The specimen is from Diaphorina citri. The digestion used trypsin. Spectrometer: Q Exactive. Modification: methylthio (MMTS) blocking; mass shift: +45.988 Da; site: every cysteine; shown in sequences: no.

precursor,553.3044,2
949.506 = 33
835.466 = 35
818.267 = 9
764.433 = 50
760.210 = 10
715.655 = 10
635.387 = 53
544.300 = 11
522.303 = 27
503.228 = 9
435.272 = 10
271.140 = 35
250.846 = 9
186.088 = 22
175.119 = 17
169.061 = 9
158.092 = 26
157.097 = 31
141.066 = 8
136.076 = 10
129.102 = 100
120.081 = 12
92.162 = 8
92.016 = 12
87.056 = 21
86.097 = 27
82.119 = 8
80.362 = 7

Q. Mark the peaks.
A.
175.119  y1
435.272  y3
522.303  y4
635.387  y5
764.433  y6
835.466  y7
949.506  y8
157.097  b2
271.140  b3
158.092  y1-NH3
129.102  a2
544.300  prec-H2O 2+
186.088  internal NA
86.097  immonium L/I
87.056  immonium N
120.081  immonium F

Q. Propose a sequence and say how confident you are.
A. GVNAELSFIR (prob. 99%)